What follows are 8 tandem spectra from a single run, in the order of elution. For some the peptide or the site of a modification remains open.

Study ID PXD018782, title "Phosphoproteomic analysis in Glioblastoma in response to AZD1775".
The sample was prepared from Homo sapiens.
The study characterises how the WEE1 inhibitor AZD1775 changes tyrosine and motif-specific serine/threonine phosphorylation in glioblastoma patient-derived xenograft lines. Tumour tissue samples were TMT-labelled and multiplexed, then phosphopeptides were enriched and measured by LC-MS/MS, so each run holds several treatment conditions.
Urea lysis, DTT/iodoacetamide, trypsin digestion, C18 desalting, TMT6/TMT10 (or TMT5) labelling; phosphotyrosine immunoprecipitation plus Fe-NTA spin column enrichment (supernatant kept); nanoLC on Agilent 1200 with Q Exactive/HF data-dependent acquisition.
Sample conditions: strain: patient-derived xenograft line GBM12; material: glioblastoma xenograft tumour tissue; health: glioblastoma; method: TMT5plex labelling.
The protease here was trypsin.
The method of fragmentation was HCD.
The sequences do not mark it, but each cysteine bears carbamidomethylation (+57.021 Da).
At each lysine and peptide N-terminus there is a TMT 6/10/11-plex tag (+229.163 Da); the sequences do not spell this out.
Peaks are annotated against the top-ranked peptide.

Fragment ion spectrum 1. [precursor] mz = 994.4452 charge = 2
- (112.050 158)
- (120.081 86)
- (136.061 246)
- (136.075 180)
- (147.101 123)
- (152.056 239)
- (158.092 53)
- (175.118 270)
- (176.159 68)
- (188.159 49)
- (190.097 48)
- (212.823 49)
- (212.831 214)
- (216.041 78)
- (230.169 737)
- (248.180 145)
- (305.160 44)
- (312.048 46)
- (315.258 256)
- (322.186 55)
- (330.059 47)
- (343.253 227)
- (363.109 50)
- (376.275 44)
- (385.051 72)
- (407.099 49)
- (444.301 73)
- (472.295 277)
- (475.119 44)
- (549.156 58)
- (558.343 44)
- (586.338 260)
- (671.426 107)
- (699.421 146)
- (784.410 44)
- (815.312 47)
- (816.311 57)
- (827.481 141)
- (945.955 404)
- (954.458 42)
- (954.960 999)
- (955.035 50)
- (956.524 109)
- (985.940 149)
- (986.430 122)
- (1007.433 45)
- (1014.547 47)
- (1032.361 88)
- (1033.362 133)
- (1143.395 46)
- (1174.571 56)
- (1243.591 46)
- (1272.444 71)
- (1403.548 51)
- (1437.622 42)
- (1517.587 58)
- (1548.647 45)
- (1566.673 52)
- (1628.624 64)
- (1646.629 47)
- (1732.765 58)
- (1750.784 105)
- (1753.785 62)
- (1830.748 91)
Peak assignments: y1 at 175.118; y2 at 322.186; y5 at 815.312; y7 at 1032.361; b1 at 343.253; b2 at 472.295; b3 at 586.338; b4 at 699.421; b5 at 827.481; b6 at 956.524; y1-NH3 at 158.092; y2-NH3 at 305.160; y8-H2O at 1143.395; y9-NH3 at 1272.444; a1 at 315.258; a2 at 444.301; a3 at 558.343; a4 at 671.426; imm(F) at 120.081; imm(Y) at 136.075; imm(Y(ph)) at 216.041; whole tag at 230.169
Peptide: IENLQEGCSY[Phospho]YFR
Probability: 50%
Other candidates: IENLQEGCSYY[Phospho]FR (confidence 45%)
Source protein: Titin (TTN, Q8WZ42)

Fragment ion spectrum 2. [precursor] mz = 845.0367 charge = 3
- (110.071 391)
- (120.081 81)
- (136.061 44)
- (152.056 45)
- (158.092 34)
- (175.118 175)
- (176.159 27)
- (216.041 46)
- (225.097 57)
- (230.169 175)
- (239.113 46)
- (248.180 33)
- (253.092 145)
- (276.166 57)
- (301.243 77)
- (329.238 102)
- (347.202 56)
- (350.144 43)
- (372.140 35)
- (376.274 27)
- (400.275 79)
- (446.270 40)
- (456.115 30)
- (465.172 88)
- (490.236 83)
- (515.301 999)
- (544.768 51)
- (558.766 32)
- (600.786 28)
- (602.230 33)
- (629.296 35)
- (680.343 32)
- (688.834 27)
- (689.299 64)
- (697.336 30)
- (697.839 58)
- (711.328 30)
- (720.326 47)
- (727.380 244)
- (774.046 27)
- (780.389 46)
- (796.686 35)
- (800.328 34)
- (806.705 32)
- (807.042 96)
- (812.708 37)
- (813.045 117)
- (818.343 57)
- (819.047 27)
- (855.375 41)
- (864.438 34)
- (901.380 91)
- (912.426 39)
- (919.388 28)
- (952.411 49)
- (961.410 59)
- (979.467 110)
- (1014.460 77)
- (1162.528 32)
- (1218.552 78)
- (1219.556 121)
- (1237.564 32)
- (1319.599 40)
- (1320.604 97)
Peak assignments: y1 at 175.118; y2 at 276.166; y3 at 347.202; y4 at 446.270; y5 at 689.299; y6 at 818.343; b1 at 329.238; b2 at 400.275; b3 at 515.301; b5 at 727.380; b6 at 864.438; b7 at 979.467; b7++ at 490.236; b8++ at 558.766; b11++ at 711.328; y1-NH3 at 158.092; y6-H2O at 800.328; y7-H3PO4 at 901.380; y8-H3PO4 at 1014.460; y10-H3PO4 at 1218.552; y11-H3PO4 at 1319.599; a1 at 301.243; internal-DH-CO at 225.097; internal-HT at 239.113; internal-DH at 253.092; internal-PDH at 350.144; internal-DPDH at 465.172; internal-PDHDH at 602.230; imm(H) at 110.071; imm(F) at 120.081; imm(Y(ph)) at 216.041; whole tag at 230.169
Peptide: VADPDHDHTGFLT[Phospho]EY[Phospho]VATR
Probability: 98%
Calculated monoisotopic mass: 2532.0926 Da
Precursor mass error: -1.7 ppm
Explained intensity: 72%
Source protein: Mitogen-activated protein kinase 1 (MAPK1, P28482)

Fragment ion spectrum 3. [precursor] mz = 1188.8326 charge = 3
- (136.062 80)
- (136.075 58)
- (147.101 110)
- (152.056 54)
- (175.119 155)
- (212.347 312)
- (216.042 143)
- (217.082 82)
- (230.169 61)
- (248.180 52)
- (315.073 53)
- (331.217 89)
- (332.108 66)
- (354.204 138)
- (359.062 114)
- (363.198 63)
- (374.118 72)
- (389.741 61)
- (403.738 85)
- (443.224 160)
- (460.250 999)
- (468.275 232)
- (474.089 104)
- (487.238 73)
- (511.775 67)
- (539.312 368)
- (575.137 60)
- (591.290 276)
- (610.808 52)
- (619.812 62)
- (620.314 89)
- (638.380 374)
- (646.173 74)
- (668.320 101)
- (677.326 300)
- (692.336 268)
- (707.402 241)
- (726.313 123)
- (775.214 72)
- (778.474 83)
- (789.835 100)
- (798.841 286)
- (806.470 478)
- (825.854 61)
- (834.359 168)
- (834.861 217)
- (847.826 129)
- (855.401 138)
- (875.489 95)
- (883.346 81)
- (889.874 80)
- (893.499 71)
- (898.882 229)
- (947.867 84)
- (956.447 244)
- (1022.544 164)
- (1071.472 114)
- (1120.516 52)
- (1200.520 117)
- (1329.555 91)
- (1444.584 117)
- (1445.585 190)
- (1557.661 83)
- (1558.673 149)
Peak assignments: y1 at 175.119; y3 at 363.198; y4 at 460.250; y5 at 591.290; y6 at 692.336; y7 at 855.401; y8 at 956.447; y9 at 1071.472; y10 at 1200.520; y11 at 1329.555; y12 at 1444.584; y13 at 1557.661; b1 at 331.217; b2 at 468.275; b3 at 539.312; b4 at 638.380; b8 at 1120.516; b11++ at 726.313; b12++ at 847.826; b13++ at 883.346; b14++ at 947.867; y4-NH3 at 443.224; b5-H3PO4 at 707.402; b5-H3PO4++ at 354.204; b6-H3PO4 at 806.470; b6-H3PO4++ at 403.738; b7-H3PO4 at 893.499; b7-H2O++ at 487.238; b8-H3PO4 at 1022.544; b8-H3PO4++ at 511.775; b10-H3PO4++ at 619.812; b11-H3PO4++ at 677.326; b12-H3PO4++ at 798.841; b13-H3PO4++ at 834.359; b14-H3PO4++ at 898.882; internal-SE at 217.082; internal-Y[Phospho]A at 315.073; internal-TDD at 332.108; internal-DY[Phospho] at 359.062; internal-DEE at 374.118; internal-DDY[Phospho] at 474.089; internal-TDDY[Phospho] at 575.137; imm(Y) at 136.075; imm(Y(ph)) at 216.042; whole tag at 230.169; b10-H3PO4++ 13C at 620.314; b13-H3PO4++ 13C at 834.861; y12 13C at 1445.585; y13 13C at 1558.673
Peptide: THAVS[Phospho]VSETDDY[Phospho]AEIIDEEDTYTMPSTR
Probability: 99%
Calculated monoisotopic mass: 3563.4779 Da
Precursor mass error: -0.5 ppm
Explained intensity: 86%
Source protein: Focal adhesion kinase 1 (PTK2, Q05397)

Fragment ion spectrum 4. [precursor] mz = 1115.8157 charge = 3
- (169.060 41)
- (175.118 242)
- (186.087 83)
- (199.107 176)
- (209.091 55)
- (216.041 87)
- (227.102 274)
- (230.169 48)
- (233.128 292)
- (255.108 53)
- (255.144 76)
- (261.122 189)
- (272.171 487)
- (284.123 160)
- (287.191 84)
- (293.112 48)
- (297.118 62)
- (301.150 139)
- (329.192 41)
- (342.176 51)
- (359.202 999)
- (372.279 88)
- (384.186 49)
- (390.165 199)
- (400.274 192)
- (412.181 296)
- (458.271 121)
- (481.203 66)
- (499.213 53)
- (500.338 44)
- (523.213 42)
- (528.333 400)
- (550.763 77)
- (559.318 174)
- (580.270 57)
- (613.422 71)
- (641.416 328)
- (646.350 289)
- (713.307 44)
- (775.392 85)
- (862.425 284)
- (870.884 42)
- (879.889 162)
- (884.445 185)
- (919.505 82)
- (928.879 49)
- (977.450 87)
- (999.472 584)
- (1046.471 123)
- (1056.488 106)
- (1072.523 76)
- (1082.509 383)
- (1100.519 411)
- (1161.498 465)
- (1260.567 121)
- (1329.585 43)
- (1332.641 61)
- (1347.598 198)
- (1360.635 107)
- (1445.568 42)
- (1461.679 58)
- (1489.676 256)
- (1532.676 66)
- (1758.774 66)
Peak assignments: y1 at 175.118; y2 at 272.171; y3 at 359.202; y4 at 458.271; y5 at 559.318; y6 at 646.350; y7 at 775.392; y8 at 862.425; y9 at 977.450; y13 at 1445.568; y17++ at 928.879; b1 at 287.191; b2 at 400.274; b3 at 528.333; b4 at 641.416; b5 at 884.445; b6 at 999.472; b7 at 1100.519; b9 at 1360.635; b10 at 1489.676; y2-NH3 at 255.144; y3-NH3 at 342.176; y10-H3PO4 at 1046.471; y11-H3PO4 at 1161.498; y12-H3PO4 at 1260.567; y13-H3PO4 at 1347.598; y15-H3PO4 at 1532.676; y17-H3PO4 at 1758.774; y17-H3PO4++ at 879.889; b7-H2O at 1082.509; a2 at 372.279; a3 at 500.338; a4 at 613.422; a7 at 1072.523; a9 at 1332.641; a10 at 1461.679; internal-GQ at 186.087; internal-TP at 199.107; internal-EP-H2O at 209.091; internal-EP at 227.102; internal-PY-CO at 233.128; internal-PY at 261.122; internal-PEG at 284.123; internal-YE at 293.112; internal-PYE at 390.165; internal-PEGQ at 412.181; internal-PEGQS at 499.213; imm(Y(ph)) at 216.041; whole tag at 230.169
Peptide: GIQLY[Phospho]DTPYEPEGQSVDS[Phospho]DSESTVSPR
Probability: 99%
Calculated monoisotopic mass: 3344.4214 Da
Precursor mass error: +1.2 ppm
Explained intensity: 91%
Source protein: SH2 domain-containing adapter protein B (SHB, Q15464)

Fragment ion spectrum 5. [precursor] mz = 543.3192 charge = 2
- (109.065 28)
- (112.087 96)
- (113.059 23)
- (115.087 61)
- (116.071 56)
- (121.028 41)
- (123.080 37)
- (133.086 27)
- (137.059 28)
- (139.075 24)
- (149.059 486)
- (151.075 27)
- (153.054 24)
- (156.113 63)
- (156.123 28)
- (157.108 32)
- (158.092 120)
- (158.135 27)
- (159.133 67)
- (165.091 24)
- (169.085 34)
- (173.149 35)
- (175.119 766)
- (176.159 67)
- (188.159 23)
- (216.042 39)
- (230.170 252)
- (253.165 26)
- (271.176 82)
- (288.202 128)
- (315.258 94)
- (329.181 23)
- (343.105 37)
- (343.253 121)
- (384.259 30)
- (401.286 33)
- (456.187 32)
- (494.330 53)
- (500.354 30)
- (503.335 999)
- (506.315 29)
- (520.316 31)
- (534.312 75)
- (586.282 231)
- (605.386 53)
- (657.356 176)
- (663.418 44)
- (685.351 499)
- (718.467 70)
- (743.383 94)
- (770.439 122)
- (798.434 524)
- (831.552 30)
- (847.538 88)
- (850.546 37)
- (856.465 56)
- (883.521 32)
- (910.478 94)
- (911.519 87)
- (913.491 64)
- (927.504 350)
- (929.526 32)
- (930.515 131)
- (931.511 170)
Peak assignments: nothing assigned
Peptide: no peptide assigned

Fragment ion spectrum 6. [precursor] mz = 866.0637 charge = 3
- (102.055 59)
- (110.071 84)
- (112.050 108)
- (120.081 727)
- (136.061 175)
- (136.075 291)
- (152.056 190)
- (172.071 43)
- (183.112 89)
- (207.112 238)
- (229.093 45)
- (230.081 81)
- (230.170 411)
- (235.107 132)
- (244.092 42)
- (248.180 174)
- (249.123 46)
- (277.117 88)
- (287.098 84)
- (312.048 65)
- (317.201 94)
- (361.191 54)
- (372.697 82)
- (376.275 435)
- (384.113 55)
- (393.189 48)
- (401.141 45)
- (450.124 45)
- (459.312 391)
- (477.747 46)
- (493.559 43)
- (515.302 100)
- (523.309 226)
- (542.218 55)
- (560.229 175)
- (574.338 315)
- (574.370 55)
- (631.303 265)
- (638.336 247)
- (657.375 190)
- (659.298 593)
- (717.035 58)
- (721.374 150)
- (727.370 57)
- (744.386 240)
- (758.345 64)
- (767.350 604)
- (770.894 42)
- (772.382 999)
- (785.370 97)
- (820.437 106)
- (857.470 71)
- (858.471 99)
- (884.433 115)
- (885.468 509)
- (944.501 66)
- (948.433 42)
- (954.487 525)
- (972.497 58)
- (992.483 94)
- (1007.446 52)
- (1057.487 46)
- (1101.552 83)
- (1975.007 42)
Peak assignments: y1 at 376.275; y2 at 523.309; y3 at 638.336; y4 at 785.370; y4++ at 393.189; y5 at 948.433; b1 at 317.201; b2 at 560.229; b3 at 659.298; b4 at 772.382; b5 at 885.468; b6 at 972.497; y2-CH4SO at 459.312; y3-CH4SO at 574.338; y4-CH4SO at 721.374; y4-CH4SO++ at 361.191; y5-CH4SO at 884.433; b2-H2O at 542.218; b6-H2O at 954.487; b7-H2O at 1101.552; a3 at 631.303; a4 at 744.386; a5 at 857.470; a6 at 944.501; internal-NG at 172.071; internal-SF-CO at 207.112; internal-NN at 229.093; internal-SF at 235.107; internal-EN at 244.092; internal-FE-CO at 249.123; internal-FE at 277.117; internal-NGD at 287.098; internal-NNGD at 401.141; imm(E) at 102.055; imm(F) at 120.081; imm(Y) at 136.075; whole tag at 230.170
Peptide: SY[Phospho]VILSFENNGDYM[Oxidation]DM[Oxidation]K
Probability: 99%
Calculated monoisotopic mass: 2595.1680 Da
Precursor mass error: +0.5 ppm
Explained intensity: 74%
Source protein: Platelet-derived growth factor receptor alpha (PDGFRA, P16234)

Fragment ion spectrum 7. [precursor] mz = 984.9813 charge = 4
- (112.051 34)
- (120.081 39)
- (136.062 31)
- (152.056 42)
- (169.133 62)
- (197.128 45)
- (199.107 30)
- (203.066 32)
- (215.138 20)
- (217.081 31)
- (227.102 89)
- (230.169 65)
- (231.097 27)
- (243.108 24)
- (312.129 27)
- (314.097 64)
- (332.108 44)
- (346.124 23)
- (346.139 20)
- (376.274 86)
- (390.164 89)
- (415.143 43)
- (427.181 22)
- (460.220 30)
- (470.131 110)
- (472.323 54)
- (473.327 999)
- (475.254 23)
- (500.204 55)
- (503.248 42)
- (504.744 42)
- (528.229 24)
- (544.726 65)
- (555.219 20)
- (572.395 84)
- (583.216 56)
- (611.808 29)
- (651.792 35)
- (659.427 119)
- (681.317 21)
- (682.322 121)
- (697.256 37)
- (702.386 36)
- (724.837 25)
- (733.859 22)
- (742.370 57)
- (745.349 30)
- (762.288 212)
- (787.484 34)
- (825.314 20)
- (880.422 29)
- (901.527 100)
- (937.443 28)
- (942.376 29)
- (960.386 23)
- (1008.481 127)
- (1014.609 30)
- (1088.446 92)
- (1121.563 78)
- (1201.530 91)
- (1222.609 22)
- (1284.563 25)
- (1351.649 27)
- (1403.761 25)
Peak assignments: y1 at 376.274; y2 at 473.327; y3 at 572.395; y4 at 659.427; y5 at 787.484; y6 at 901.527; y7 at 1014.609; y10++ at 742.370; b4 at 682.322; b6 at 880.422; b7 at 937.443; b8 at 1008.481; b9 at 1121.563; b10 at 1222.609; b11 at 1351.649; y10-NH3++ at 733.859; internal-PV-CO at 169.133; internal-PV at 197.128; internal-PT at 199.107; internal-SD at 203.066; internal-LT at 215.138; internal-DT at 217.081; internal-PE at 227.102; internal-TE at 231.097; internal-NQ at 243.108; internal-EDS-H2O at 314.097; internal-EDS at 332.108; internal-TED at 346.124; internal-PEY[Phospho] at 470.131; internal-PEY[Phospho]I at 583.216; internal-PEY[Phospho]IN at 697.256; internal-PEY[Phospho]INQ at 825.314; imm(F) at 120.081; whole tag at 230.169
Peptide: YSSDPTGALTEDSIDDTFLPVPEY[Phospho]INQSVPK
Probability: 55%
Other candidates: YSSDPTGALTEDS[Phospho]IDDTFLPVPEYINQSVPK (confidence 20%); YSSDPTGALTEDSIDDT[Phospho]FLPVPEYINQSVPK (confidence 15%)
Source protein: Epidermal growth factor receptor (EGFR, P00533)

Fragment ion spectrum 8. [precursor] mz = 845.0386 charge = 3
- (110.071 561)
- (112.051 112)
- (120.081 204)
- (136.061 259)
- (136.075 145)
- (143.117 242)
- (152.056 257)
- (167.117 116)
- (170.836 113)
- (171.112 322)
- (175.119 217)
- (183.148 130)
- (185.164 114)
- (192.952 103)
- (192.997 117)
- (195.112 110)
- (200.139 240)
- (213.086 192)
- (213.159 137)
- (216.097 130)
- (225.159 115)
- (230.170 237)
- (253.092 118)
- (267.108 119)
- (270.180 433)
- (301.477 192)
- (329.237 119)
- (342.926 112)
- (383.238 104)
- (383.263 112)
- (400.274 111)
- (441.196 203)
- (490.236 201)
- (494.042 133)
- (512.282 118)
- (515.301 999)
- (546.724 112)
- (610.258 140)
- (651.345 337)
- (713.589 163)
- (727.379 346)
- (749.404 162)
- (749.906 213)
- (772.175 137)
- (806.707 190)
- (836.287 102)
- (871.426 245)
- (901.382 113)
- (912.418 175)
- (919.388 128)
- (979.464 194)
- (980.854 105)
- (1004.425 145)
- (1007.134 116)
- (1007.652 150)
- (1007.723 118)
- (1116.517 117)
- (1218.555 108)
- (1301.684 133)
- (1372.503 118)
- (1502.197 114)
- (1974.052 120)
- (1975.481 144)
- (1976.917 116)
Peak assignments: y1 at 175.119; b1 at 329.237; b2 at 400.274; b3 at 515.301; b5 at 727.379; b7 at 979.464; b7++ at 490.236; b8 at 1116.517; b15++ at 1004.425; y7-H3PO4 at 901.382; y10-H3PO4 at 1218.555; imm(H) at 110.071; imm(F) at 120.081; imm(Y) at 136.075; whole tag at 230.170
Peptide: VADPDHDHTGFLTEY[Phospho]VAT[Phospho]R
Probability: 50%
Other candidates: VADPDHDHTGFLT[Phospho]EY[Phospho]VATR (confidence 25%); VADPDHDHT[Phospho]GFLTEY[Phospho]VATR (confidence 20%)
Source protein: Mitogen-activated protein kinase 1 (MAPK1, P28482)